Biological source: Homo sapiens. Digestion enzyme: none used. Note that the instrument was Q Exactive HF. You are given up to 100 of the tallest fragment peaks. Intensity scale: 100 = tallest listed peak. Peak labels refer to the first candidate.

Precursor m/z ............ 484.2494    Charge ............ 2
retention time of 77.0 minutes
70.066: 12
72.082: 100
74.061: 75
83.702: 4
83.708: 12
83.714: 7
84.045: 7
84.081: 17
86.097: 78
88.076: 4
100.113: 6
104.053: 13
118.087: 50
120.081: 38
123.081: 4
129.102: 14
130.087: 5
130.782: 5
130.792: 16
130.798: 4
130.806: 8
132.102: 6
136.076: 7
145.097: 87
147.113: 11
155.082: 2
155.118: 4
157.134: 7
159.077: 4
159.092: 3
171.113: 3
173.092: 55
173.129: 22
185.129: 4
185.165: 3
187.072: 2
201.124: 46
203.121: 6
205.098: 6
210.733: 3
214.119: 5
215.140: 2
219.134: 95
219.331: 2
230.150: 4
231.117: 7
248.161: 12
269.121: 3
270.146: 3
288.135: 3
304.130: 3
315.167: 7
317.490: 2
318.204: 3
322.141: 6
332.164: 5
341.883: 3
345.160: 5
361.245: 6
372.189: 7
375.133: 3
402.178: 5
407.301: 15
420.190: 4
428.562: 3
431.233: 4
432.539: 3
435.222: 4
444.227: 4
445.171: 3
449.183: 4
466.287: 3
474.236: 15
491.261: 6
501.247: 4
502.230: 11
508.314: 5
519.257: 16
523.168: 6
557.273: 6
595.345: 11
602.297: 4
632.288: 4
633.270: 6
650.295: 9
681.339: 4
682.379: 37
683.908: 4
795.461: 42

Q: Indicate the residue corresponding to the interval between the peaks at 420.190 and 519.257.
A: It works out to 99.067, which fits valine (V) (residue mass 99.068).

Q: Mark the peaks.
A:
72.082 → V immonium
74.061 → T immonium
104.053 → M immonium
118.087 → y1
120.081 → F immonium
201.124 → y2-H2O
205.098 → b2
219.134 → y2
288.135 → b3-H2O
315.167 → int TNV
318.204 → y3
332.164 → int MVT
345.160 → int NVM
372.189 → int GTNV
402.178 → b4-H2O
420.190 → b4
431.233 → y4-H2O
444.227 → int NVMV
491.261 → a5
501.247 → b5-H2O
502.230 → b5-NH3
519.257 → b5
632.288 → b6-H2O
633.270 → b6-NH3
650.295 → b6

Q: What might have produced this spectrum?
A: FGTNVMVTV - 99%

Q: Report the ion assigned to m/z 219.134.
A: The peak at m/z 219.134 is assigned to y2, which represents the last 2 residues (TV), charge 1+.

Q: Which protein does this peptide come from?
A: Signal peptide peptidase (HM13, Q8TCT9), residues 224 to 232.